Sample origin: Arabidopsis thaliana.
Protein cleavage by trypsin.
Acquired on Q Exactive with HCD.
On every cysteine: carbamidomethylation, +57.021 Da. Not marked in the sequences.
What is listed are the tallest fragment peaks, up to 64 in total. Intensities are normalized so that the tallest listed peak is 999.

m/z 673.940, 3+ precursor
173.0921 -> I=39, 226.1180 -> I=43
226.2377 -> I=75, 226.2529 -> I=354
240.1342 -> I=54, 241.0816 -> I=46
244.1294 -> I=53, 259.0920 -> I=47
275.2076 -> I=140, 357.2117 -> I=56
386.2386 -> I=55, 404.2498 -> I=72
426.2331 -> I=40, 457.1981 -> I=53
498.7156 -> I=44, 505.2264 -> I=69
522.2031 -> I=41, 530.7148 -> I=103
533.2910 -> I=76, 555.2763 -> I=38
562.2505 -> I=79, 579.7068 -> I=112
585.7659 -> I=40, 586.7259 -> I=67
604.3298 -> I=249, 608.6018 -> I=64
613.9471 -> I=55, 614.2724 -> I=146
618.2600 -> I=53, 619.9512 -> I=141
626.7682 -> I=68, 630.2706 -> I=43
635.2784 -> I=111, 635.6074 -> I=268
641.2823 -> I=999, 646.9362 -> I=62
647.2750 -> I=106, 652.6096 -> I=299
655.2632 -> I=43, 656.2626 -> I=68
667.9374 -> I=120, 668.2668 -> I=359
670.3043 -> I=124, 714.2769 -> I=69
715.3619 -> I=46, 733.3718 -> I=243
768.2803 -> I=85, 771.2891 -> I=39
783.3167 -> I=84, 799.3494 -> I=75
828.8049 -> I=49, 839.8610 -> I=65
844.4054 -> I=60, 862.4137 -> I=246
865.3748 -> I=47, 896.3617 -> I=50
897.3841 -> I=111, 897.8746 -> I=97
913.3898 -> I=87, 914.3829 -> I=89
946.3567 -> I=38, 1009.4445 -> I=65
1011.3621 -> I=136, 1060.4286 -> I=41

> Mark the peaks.
y2 (275.2076) | y3 (404.2498) | y4 (533.2910) | y5 (604.3298) | y6 (733.3718) | y7 (862.4137) | y8 (1009.4445) | y8^2 (505.2264) | y9^2 (562.2505) | y10^2 (626.7682) | y15^2 (946.3567) | b2 (244.1294) | b3 (357.2117) | b6 (768.2803) | b8 (1011.3621) | b9^2 (579.7068) | y3-18 (386.2386) | y6-18 (715.3619) | y7-18 (844.4054) | y10-17^2 (618.2600) | y13-98^2 (783.3167) | y14-98^2 (839.8610) | y15-98^2 (897.3841) | b2-18 (226.1180) | b4-98 (426.2331) | b5-98 (555.2763) | b6-98 (670.3043) | b7-98 (799.3494) | b8-98 (913.3898) | b8-98^2 (457.1981) | b9-98 (1060.4286) | b9-98^2 (530.7148) | precursor-98^3 (641.2823) | precursor-64^3 (652.6096) | precursor-18^3 (667.9374) | precursor-17^3 (668.2668) | internal EE-18 (241.0816) | internal EE (259.0920)

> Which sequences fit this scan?
KDLS[+79.9663]EDENM[+15.9949]EEAEEKK, probability 99%